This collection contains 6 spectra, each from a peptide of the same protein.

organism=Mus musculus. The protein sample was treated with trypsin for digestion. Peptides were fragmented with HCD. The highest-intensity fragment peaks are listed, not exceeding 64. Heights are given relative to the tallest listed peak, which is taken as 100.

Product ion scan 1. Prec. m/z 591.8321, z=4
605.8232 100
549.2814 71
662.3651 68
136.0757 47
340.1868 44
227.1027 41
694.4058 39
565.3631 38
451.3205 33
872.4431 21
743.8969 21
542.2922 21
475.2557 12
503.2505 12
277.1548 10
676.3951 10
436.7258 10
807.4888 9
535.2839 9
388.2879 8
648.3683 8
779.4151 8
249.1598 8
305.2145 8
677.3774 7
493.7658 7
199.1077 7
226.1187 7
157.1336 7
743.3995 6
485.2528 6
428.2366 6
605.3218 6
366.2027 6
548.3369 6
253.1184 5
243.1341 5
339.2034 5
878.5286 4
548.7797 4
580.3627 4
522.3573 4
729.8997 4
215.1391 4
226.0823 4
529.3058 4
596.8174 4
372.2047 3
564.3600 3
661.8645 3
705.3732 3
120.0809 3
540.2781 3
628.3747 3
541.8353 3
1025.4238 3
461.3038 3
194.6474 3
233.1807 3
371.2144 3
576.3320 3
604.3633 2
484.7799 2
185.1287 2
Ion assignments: 451.3205 -> y1 +K[TMTpro], 565.3631 -> y2 +N, 694.4058 -> y3 +E, 807.4888 -> y4 +I, 878.5286 -> y5 +A, 529.3058 -> b2 +[TMTpro]-SH, 628.3747 -> b3 +V, 743.3995 -> b4 +D, 372.2047 -> b4 2+, 872.4431 -> b5 +E, 436.7258 -> b5 2+, 485.2528 -> b6 2+ +P, 549.2814 -> b7 2+ +Q, 605.8232 -> b8 2+ +L, 662.3651 -> b9 2+ +L, 743.8969 -> b10 2+ +Y, 779.4151 -> b11 2+ +A, 548.3369 -> y2-NH3, 676.3951 -> y3-H2O, 677.3774 -> y3-NH3, 540.2781 -> b7-H2O 2+, 596.8174 -> b8-H2O 2+, 157.1336 -> internal-AI-CO, 185.1287 -> internal-AI, 199.1077 -> internal-EP-CO, 215.1391 -> internal-IE-CO, 226.1187 -> internal-PQ, 227.1027 -> internal-EP, 243.1341 -> internal-IE, 249.1598 -> internal-LY-CO, 277.1548 -> internal-LY, 339.2034 -> internal-PQL, 136.0757 -> Imm-Y, 305.2145 -> tag ion
Top hit: [TMTpro]-SHVDEPQLLYAIENK[TMTpro]
Conf.: high

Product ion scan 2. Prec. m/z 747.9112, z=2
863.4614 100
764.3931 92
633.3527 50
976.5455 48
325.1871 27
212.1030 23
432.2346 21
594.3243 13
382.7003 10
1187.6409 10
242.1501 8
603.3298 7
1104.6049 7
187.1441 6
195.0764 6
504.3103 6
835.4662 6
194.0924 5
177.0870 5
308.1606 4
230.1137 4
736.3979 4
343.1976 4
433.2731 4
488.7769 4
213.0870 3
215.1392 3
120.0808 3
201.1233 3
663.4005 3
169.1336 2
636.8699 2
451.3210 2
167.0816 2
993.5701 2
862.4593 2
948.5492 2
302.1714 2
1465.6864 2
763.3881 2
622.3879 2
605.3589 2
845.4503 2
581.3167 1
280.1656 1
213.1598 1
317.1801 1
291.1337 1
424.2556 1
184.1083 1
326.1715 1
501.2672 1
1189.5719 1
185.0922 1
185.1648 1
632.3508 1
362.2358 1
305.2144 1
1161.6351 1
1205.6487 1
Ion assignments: 177.0870 -> y2 +SA, 362.2358 -> b1 +[TMTpro]-G, 433.2731 -> b2 +A, 504.3103 -> b3 +A, 633.3527 -> b4 +E, 764.3931 -> b5 +M, 863.4614 -> b6 +V, 976.5455 -> b7 +L, 1104.6049 -> b8 +Q, 1205.6487 -> b9 +T, 501.2672 -> y5-H2O, 845.4503 -> b6-H2O, 1187.6409 -> b9-H2O, 605.3589 -> a4, 736.3979 -> a5, 835.4662 -> a6, 948.5492 -> a7, 185.1648 -> internal-VL-CO, 187.1441 -> internal-TI-CO, 201.1233 -> internal-IS, 212.1030 -> internal-QT-H2O, 213.1598 -> internal-VL, 215.1392 -> internal-TI, 230.1137 -> internal-QT, 242.1501 -> internal-LQ, 302.1714 -> internal-TIS, 325.1871 -> internal-LQT-H2O, 343.1976 -> internal-LQT, 305.2144 -> tag ion
Top hit: [TMTpro]-GAAEMVLQTISA
Conf.: high

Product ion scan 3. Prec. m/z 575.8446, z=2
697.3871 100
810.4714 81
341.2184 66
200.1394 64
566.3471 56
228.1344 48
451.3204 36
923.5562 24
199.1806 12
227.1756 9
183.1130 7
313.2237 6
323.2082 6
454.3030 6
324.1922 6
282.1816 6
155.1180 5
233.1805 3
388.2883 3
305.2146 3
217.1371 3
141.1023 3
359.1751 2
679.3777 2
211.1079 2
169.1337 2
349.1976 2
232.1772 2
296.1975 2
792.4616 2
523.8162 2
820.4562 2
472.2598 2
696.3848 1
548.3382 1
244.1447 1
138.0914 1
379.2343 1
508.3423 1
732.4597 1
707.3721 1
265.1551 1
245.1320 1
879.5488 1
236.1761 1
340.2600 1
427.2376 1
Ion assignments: 451.3204 -> y1 +K[TMTpro], 566.3471 -> y2 +D, 697.3871 -> y3 +M, 810.4714 -> y4 +L, 923.5562 -> y5 +L, 228.1344 -> b2 +NL, 341.2184 -> b3 +L, 454.3030 -> b4 +L, 548.3382 -> y2-H2O, 679.3777 -> y3-H2O, 792.4616 -> y4-H2O, 211.1079 -> b2-NH3, 323.2082 -> b3-H2O, 324.1922 -> b3-NH3, 200.1394 -> a2, 313.2237 -> a3, 199.1806 -> internal-LL-CO, 217.1371 -> internal-LM-CO, 227.1756 -> internal-LL, 245.1320 -> internal-LM, 340.2600 -> internal-LLL, 305.2146 -> tag ion
Top hit: NLLLMDK[TMTpro]
Conf.: high

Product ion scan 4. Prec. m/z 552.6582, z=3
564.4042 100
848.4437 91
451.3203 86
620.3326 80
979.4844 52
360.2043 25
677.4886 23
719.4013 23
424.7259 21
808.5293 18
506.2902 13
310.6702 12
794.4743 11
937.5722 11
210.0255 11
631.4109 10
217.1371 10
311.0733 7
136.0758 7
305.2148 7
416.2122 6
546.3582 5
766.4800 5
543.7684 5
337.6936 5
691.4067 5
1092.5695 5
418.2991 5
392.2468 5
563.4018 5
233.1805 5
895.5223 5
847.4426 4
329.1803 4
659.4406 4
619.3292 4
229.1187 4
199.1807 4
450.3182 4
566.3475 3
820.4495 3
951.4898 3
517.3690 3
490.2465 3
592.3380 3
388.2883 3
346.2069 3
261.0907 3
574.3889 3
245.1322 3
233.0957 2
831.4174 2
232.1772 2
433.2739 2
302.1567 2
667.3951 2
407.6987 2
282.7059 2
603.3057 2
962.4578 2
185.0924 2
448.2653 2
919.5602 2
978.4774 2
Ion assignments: 451.3203 -> y1 +K[TMTpro], 564.4042 -> y2 +L, 282.7059 -> y2 2+, 677.4886 -> y3 +I, 808.5293 -> y4 +M, 937.5722 -> y5 +E, 392.2468 -> b1 +[TMTpro]-S, 506.2902 -> b2 +N, 620.3326 -> b3 +N, 719.4013 -> b4 +V, 848.4437 -> b5 +E, 979.4844 -> b6 +M, 1092.5695 -> b7 +I, 919.5602 -> y5-H2O, 603.3057 -> b3-NH3, 831.4174 -> b5-NH3, 962.4578 -> b6-NH3, 592.3380 -> a3, 691.4067 -> a4, 820.4495 -> a5, 951.4898 -> a6, 217.1371 -> internal-MI-CO, 229.1187 -> internal-VE, 233.0957 -> internal-EM-CO, 245.1322 -> internal-MI, 261.0907 -> internal-EM, 305.2148 -> tag ion
Top hit: [TMTpro]-SNNVEMILK[TMTpro]
Conf.: high

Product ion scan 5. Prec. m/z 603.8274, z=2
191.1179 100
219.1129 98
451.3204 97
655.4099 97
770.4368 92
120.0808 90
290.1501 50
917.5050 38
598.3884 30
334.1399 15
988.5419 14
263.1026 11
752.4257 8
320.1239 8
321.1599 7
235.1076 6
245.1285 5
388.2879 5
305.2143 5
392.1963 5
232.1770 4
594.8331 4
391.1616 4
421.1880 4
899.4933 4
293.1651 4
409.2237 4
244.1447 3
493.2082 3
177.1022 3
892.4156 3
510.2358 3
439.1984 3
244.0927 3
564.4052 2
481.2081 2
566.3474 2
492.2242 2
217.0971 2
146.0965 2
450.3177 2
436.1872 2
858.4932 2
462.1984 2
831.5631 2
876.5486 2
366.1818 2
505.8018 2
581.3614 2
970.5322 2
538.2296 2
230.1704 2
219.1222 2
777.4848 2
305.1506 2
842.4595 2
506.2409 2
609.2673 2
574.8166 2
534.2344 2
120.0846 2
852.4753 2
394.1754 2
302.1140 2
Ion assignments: 451.3204 -> y1 +K[TMTpro], 598.3884 -> y2 +F, 655.4099 -> y3 +G, 770.4368 -> y4 +D, 917.5050 -> y5 +F, 988.5419 -> y6 +A, 219.1129 -> b2 +AF, 290.1501 -> b3 +A, 609.2673 -> b6 +FDG, 581.3614 -> y2-NH3, 752.4257 -> y4-H2O, 899.4933 -> y5-H2O, 970.5322 -> y6-H2O, 534.2344 -> b5-H2O, 191.1179 -> a2, 235.1076 -> internal-FD-CO, 263.1026 -> internal-FD, 320.1239 -> internal-FDG, 334.1399 -> internal-AFD, 366.1818 -> internal-FAF, 391.1616 -> internal-AFDG, 481.2081 -> internal-FAFD, 120.0808 -> Imm-F, 305.2143 -> tag ion
Top hit: AFAFDGFK[TMTpro]
Conf.: high

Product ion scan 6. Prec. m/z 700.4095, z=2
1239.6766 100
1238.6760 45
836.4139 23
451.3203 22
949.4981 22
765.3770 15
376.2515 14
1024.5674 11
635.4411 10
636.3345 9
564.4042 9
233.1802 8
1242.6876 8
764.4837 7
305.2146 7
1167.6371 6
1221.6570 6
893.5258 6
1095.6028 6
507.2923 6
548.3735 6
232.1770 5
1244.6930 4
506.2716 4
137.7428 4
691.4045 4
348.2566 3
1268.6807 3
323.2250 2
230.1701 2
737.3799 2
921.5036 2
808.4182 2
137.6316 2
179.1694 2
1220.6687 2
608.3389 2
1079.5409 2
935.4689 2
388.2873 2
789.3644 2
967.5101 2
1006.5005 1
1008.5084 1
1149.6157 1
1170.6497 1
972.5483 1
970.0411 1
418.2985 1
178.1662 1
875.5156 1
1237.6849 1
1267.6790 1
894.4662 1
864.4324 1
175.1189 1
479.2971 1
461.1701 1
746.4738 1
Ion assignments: 451.3203 -> y1 +K[TMTpro], 564.4042 -> y2 +I, 635.4411 -> y3 +A, 764.4837 -> y4 +E, 893.5258 -> y5 +E, 1024.5674 -> y6 +M, 376.2515 -> b1 +[TMTpro]-A, 507.2923 -> b2 +M, 636.3345 -> b3 +E, 765.3770 -> b4 +E, 836.4139 -> b5 +A, 949.4981 -> b6 +I, 746.4738 -> y4-H2O, 875.5156 -> y5-H2O, 348.2566 -> a1, 479.2971 -> a2, 608.3389 -> a3, 737.3799 -> a4, 808.4182 -> a5, 921.5036 -> a6, 691.4045 -> precursor-H2O 2+, 461.1701 -> internal-MEEA, 305.2146 -> tag ion
Top hit: [TMTpro]-AMEEAIK[TMTpro]
Conf.: high

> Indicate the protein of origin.
Ryanodine receptor 2 (Ryr2, E9Q401).